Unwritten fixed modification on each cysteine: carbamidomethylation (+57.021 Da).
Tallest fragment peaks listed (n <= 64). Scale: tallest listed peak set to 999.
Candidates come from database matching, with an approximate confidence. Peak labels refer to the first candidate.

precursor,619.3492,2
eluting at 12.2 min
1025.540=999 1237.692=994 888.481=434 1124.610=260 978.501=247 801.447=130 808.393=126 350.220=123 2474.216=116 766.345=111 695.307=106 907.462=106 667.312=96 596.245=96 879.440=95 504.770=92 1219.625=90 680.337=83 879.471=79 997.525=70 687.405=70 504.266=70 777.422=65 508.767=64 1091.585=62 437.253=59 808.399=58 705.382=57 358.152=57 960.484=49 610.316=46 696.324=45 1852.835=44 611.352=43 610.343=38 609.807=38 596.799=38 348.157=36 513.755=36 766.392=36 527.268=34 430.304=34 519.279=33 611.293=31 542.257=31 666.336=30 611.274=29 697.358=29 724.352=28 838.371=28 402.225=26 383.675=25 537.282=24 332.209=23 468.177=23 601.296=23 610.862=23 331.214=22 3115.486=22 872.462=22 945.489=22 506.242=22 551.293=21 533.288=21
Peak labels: 430.304: y4, 687.405: y6 +EQ, 801.447: y7 +N, 888.481: y8 +S, 1025.540: y9 +H, 1124.610: y10 +V, 350.220: b3 +IVH, 437.253: b4 +S, 551.293: b5 +N, 680.337: b6 +E, 808.393: b7 +Q, 907.462: b8 +V, 978.501: b9 +A, 1091.585: b10 +I, 504.266: y9-H2O(2+), 332.209: b3-H2O, 533.288: b5-H2O, 960.484: b9-H2O, 879.471: a8, 610.343: precursor-H2O(2+), 1237.692: precursor
Candidates:
- IVHSNEQVAIK [65%]
- LVHSNEQVAIK [35%]
The sequence fits with Ile and with Leu.

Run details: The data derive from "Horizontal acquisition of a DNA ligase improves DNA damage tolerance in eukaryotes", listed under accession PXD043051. Species of origin: Adineta vaga. Proteins were cut into peptides with trypsin. Acquired on timsTOF Pro.